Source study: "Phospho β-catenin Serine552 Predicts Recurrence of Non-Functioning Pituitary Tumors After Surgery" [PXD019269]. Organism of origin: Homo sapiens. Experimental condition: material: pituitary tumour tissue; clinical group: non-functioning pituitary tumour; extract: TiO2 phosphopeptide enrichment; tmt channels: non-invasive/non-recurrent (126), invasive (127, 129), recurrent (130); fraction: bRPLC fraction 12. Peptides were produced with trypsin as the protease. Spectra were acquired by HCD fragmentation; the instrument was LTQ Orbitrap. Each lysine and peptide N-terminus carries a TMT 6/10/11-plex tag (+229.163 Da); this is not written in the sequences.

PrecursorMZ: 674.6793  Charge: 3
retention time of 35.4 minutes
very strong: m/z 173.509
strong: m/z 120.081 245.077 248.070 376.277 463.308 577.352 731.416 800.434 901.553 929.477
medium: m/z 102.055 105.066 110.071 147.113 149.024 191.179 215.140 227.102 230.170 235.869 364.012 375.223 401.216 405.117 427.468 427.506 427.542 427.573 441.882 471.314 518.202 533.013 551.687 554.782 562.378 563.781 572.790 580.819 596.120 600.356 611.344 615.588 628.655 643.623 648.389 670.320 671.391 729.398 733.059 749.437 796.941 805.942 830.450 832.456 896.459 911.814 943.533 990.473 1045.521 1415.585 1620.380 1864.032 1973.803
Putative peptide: LQEAEENTETANSK [90%]
Monoisotopic mass: 2021.0319 Da
Precursor mass error: -7.8 ppm
Share of listed intensity explained: 26%
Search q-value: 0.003
Protein's organism: Homo sapiens
Stretches of unproven order: L1-Q2, N7-E9
Identified fragments: 102.055 is imm E, 230.170 is tag ion, 375.223 is y5++, 376.277 is y1, 463.308 is y2, 471.314 is b2, 577.352 is y3, 600.356 is b3, 648.389 is y4, 671.391 is b4, 749.437 is y5, 800.434 is b5, 929.477 is b6